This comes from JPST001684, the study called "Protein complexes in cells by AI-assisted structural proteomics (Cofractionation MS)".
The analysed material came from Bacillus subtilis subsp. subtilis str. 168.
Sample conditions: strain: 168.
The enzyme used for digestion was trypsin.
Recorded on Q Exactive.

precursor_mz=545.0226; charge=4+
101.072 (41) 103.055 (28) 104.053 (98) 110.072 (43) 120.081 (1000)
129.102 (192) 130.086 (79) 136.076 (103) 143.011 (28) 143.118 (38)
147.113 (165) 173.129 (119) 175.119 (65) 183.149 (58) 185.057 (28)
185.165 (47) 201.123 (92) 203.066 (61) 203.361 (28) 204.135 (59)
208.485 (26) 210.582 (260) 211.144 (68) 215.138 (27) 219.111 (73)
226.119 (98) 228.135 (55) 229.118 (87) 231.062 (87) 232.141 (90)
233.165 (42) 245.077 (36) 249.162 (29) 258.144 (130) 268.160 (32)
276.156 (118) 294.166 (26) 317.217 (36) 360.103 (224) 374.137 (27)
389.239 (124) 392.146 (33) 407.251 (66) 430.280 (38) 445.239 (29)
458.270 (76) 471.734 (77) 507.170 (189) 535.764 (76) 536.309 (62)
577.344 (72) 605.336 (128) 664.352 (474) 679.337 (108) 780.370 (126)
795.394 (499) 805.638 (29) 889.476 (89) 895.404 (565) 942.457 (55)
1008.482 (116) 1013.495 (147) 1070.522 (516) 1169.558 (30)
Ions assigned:
147.113,y1+
276.156,y2+
389.239,y3+
536.309,y4+
780.370,y6+
895.404,y7+
1008.482,y8+
294.166,b2+
407.251,b3+
268.160,b4++
664.352,b5+
795.394,b6+
942.457,b7+
471.734,b7++
1013.495,b8+
1070.522,b9+
535.764,b9++
129.102,y1-H2O+
130.086,y1-NH3+
258.144,y2-H2O+
201.123,internal ID-CO
203.066,internal DD-CO
219.111,internal FA
228.135,internal AGV
229.118,internal ID
231.062,internal DD
245.077,internal DE
360.103,internal DDE
374.137,internal DEF-H2O
392.146,internal DEF
507.170,internal DDEF
101.072,Q immonium
104.053,M immonium
110.072,H immonium
120.081,F immonium
Proposed peptide: RHIQEMFAGVIDDEFIEK [99%]
PTMs: none; Molecular formula: C97H149N25O30S; Calculated mass: 2176.0623 Da; Share of listed intensity explained: 76%; Bonds covered: 15 of 17; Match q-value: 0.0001; Organism: Bacillus subtilis; Neutral mass: 2176.061 Da; Residues the ladder does not order: R1-H2, D13-E14